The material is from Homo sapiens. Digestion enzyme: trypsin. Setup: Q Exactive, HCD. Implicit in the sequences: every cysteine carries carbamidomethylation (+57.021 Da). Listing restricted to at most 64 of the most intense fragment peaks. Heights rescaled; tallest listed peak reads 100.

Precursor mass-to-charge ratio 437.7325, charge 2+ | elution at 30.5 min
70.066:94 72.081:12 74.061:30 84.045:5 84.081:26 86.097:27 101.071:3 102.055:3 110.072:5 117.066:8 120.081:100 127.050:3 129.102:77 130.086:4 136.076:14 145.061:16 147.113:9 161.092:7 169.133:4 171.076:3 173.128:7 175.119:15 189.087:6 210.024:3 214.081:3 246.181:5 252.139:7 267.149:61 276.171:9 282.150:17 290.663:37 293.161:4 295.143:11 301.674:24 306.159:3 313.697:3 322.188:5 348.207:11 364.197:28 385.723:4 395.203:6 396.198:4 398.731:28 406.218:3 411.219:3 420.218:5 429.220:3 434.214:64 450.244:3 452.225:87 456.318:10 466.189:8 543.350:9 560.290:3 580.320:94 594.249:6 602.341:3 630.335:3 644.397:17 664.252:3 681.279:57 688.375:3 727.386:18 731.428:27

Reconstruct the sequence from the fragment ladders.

With m/z 437.7325 and charge 2+, the precursor has a neutral mass of 873.450 Da.

Here is the y series, read from the C-terminus and starting from water plus a proton (19.018):
y1 175.119: +156.101 = R
y3 395.203: +220.084 = possibly G + Y (order not shown)
y4 452.225: +57.022 = G
y5 580.320: +128.095 = K
y6 727.386: +147.066 = F
Going from the last y ion to the whole peptide (MH+): 147.07 = F

Together the steps give FFKG{220.084}R, with each open stretch written as its mass.

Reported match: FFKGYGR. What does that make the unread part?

220.084 = YG (calculated 220.085)
Peptide mass: 873.450 Da (calculated).

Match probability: 0.99
Matched peaks:
84.081: imm(K-NH3)
120.081: imm(F)
136.076: imm(Y)
175.119: y1
267.149: a2
276.171: internal-FK
282.150: y5-NH3++
290.663: y5++
295.143: b2
364.197: y6++
395.203: y3
429.220: parent-NH3++
434.214: y4-H2O
452.225: y4
580.320: y5
727.386: y6